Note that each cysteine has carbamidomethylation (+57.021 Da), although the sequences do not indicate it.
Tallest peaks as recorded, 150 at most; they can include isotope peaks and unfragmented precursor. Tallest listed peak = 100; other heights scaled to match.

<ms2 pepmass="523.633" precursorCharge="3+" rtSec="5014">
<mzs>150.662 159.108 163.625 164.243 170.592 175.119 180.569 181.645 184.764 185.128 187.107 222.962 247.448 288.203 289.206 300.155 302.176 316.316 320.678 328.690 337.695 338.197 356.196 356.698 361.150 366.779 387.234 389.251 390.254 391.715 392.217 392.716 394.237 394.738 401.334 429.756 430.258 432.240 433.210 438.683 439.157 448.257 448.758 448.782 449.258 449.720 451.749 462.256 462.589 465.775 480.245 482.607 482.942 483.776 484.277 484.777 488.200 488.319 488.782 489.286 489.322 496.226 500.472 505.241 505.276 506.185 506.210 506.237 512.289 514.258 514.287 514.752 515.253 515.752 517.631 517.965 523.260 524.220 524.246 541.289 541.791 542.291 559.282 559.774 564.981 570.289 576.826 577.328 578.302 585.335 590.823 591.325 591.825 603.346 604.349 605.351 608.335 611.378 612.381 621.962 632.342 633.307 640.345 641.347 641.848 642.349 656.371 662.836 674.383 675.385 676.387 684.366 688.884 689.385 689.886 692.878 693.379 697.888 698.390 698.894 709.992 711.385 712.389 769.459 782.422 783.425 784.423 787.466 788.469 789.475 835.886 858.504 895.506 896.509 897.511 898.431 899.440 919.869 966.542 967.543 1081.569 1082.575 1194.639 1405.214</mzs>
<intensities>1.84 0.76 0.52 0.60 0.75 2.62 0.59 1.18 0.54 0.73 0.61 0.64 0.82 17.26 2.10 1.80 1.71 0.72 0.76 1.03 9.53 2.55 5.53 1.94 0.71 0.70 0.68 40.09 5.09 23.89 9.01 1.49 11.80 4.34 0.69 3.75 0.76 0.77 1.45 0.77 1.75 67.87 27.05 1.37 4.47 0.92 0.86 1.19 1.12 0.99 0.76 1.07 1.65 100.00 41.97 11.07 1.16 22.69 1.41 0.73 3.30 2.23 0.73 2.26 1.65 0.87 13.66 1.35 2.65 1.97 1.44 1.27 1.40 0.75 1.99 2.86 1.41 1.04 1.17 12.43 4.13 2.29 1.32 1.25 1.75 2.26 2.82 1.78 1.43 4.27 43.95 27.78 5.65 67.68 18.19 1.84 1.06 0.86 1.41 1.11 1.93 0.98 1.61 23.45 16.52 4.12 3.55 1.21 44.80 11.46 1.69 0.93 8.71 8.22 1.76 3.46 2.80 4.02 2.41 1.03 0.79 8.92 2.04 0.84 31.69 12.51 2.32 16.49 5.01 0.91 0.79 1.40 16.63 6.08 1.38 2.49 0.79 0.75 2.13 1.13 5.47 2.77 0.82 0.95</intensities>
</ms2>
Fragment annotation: y1 at 175.119, y2 at 288.203, y3 at 389.251, y4 at 488.319, y5 at 603.346, y5(2+) at 302.176, y6 at 674.383, y6(2+) at 337.695, y7 at 787.466, y7(2+) at 394.237, y8 at 858.504, y8(2+) at 429.756, b5 at 512.289, b6 at 640.345, b7 at 711.385, b8 at 782.422, b9 at 895.506, b10 at 966.542, b11 at 1081.569, y5-H2O at 585.335, y6-H2O at 656.371, y6-H2O(2+) at 328.690, y7-H2O at 769.459, prec-H2O(3+) at 517.631, int(AL) at 185.128, int(LAD) at 300.155, y2 13C at 289.206, y6(2+) 13C at 338.197, y3 13C at 390.254, y7(2+) 13C at 394.738, y8(2+) 13C at 430.258, y4 13C at 489.322, prec-H2O(3+) 13C at 517.965, y5 13C at 604.349, y5 13C2 at 605.351, y6 13C at 675.385, y6 13C2 at 676.387, b7 13C at 712.389, b8 13C at 783.425, b8 13C2 at 784.423, y7 13C at 788.469, y7 13C2 at 789.475, b9 13C at 896.509, b9 13C2 at 897.511, b10 13C at 967.543, b11 13C at 1082.575
Candidates: {"IPAMVQAALADVTLR": "98%"}
Matched intensity: 42%; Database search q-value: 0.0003; Neutral mass: 1567.877 Da; Residues whose order the peaks leave open: I1-V5

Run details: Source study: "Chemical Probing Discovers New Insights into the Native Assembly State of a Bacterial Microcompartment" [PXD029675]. The sample analysed here came from Salmonella enterica subsp. enterica serovar Typhimurium str. LT2. Sample conditions: strain: LT2; treatment: DSSO cross-linker. The peptides result from digestion with trypsin. Tandem mass spectra were obtained on Orbitrap Fusion Lumos by means of CID fragmentation.